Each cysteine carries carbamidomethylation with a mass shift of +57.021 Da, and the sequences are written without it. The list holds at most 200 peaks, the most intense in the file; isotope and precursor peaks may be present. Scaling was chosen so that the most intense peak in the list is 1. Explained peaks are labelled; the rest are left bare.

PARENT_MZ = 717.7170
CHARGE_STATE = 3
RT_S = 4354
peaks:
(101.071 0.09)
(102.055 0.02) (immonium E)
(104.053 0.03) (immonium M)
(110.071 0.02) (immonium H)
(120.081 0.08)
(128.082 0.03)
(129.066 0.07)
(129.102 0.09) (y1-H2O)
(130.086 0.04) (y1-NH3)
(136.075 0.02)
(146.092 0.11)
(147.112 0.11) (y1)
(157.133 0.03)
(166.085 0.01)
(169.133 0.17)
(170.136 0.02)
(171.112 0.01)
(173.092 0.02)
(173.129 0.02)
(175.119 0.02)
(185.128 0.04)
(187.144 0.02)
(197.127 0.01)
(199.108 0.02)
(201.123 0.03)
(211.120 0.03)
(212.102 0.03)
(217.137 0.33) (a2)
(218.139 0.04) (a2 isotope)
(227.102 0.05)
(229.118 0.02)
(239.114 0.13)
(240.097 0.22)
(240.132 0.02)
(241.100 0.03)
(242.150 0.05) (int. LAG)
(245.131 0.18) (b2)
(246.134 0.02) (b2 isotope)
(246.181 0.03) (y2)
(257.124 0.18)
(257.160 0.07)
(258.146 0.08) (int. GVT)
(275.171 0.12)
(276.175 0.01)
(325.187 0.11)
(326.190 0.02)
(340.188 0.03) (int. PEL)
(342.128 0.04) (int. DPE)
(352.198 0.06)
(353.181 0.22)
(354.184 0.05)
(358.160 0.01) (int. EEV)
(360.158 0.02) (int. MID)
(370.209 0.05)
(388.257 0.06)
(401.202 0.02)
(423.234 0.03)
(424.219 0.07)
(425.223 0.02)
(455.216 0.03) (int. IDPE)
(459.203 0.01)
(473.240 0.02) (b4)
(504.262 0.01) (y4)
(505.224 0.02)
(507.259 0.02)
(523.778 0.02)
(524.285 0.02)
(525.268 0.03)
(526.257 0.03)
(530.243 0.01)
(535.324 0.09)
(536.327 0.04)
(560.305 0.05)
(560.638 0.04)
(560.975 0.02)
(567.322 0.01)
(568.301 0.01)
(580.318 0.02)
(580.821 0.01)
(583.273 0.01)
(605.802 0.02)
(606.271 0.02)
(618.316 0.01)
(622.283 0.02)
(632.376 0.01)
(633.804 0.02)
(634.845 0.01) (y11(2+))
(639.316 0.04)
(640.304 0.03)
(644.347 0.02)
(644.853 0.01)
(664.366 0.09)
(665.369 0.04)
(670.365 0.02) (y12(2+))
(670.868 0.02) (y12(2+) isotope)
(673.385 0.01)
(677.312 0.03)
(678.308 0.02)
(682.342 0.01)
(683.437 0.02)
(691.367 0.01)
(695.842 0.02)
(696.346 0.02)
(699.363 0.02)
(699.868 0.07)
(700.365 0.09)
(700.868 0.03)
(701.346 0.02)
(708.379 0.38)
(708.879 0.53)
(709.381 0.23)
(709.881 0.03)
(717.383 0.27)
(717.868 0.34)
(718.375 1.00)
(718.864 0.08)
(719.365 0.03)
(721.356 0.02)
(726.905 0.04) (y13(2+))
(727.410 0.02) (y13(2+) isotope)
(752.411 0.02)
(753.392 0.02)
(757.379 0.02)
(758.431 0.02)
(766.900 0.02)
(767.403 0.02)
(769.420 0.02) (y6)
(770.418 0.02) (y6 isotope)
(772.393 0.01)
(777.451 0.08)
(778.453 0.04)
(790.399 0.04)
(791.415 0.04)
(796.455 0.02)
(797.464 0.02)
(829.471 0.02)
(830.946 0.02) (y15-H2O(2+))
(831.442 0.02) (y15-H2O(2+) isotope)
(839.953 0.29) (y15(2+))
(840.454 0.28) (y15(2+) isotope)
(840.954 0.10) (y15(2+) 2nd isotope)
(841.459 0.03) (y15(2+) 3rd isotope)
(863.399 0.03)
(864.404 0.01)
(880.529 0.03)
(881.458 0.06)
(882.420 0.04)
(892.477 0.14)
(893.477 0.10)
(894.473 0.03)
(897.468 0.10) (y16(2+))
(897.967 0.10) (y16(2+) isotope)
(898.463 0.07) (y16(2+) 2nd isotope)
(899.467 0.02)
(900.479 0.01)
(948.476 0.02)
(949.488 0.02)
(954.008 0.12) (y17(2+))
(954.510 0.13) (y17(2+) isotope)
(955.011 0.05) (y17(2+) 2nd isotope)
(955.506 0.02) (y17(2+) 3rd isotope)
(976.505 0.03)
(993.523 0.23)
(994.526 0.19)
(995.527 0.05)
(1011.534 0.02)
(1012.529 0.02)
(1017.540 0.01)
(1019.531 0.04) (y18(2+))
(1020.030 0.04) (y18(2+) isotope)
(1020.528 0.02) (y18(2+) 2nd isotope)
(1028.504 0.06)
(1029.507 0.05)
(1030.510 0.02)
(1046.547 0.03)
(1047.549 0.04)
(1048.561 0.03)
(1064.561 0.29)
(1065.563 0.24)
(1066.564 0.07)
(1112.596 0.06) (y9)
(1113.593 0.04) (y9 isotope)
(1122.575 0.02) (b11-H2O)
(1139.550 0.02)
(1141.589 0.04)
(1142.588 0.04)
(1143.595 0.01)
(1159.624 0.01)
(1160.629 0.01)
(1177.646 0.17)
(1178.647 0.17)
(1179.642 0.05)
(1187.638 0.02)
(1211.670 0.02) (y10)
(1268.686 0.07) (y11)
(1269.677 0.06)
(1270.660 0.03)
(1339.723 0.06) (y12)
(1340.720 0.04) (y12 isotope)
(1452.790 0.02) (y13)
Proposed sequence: IMIDPELAGVTIEHKEEVK 0.50; alternatively IMIDPELAGVTLEHKEEVK 0.50
The I/L forms fit the peaks equally well.
Observed mass: 2150.129 Da
Probably mixed in: QQIATDIEFIQK (2+), giving 257.12 = b2 | 275.17 = y2 | 370.21 = b3 | 388.26 = y3 | 535.32 = y4 | 664.37 = y5 | 777.45 = y6 | 892.48 = y7 | 993.52 = y8 | 1064.56 = y9 | 1177.65 = y10

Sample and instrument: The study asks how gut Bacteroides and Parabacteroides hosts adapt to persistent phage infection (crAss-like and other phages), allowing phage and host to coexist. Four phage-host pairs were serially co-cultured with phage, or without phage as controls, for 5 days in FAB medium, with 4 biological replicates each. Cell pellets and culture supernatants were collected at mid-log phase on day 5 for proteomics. The enzyme used for digestion was trypsin. Measured on Orbitrap Exploris 480 (HCD).